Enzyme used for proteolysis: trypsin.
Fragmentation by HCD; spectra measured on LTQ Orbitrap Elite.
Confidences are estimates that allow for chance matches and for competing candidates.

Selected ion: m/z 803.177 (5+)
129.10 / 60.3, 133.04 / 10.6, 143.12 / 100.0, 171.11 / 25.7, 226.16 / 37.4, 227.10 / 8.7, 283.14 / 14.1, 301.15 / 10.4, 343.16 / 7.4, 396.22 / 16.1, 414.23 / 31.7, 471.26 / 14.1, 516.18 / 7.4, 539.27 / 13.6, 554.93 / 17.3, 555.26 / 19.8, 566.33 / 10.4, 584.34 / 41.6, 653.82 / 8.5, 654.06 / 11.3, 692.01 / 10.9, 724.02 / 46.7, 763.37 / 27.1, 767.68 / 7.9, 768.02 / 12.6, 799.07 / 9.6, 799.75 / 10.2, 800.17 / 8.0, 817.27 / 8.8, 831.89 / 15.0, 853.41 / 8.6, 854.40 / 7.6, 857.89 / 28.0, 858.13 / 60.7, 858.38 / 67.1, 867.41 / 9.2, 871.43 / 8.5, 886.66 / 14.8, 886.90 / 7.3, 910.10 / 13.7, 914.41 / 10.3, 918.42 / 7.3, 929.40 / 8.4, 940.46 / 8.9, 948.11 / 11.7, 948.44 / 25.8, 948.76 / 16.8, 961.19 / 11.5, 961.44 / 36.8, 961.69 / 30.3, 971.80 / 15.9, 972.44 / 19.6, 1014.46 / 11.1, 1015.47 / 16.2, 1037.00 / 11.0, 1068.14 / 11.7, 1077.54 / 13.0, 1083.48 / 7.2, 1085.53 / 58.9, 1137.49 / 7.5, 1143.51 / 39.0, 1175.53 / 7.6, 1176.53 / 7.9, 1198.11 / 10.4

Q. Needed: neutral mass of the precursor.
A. It comes to 4010.849 Da, via (m/z − 1.00728) × 5.

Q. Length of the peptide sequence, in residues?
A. The peptide has 35 residues.

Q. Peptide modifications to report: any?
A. Yes, this peptide carries carbamidomethylation on C9, carbamidomethylation on C15 and carbamidomethylation on C34.

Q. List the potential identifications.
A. AVGDKLPEC[+57.0215]EADDGC[+57.0215]PKPPEIAHGYVEHSVRYQC[+57.0215]K
Confidence in the match: high

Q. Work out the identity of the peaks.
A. 940.46 [y7], 1077.54 [y8 +H], 539.27 [y8²⁺], 763.37 [y12²⁺], 831.89 [y13²⁺ +H], 554.93 [y13³⁺], 867.41 [y14²⁺ +A], 1037.00 [y17²⁺ +PEI], 1085.53 [y18²⁺ +P], 724.02 [y18³⁺], 1198.11 [y20²⁺ +PK], 799.07 [y20³⁺], 871.43 [y22³⁺ +GC[+57.0215]], 948.11 [y24³⁺ +DD], 971.80 [y25³⁺ +A], 1068.14 [y27³⁺ +C[+57.0215]E], 1143.51 [y29³⁺ +PE], 171.11 [b2 +AV], 343.16 [b4 +GD], 471.26 [b5 +K], 584.34 [b6 +L], 1083.48 [b20²⁺], 1175.53 [b22²⁺ +IA], 129.10 [y1-H2O], 566.33 [b6-H2O], 961.44 [b18-H2O²⁺], 143.12 [a2], 226.16 [internal PK], 227.10 [internal PE], 301.15 [internal GDK], 414.23 [internal GDKL], 516.18 [internal PEC[+57.0215]E], 133.04 [imm. C(cam)], 555.26 [y13³⁺ 13C], 948.44 [y24³⁺ 13C]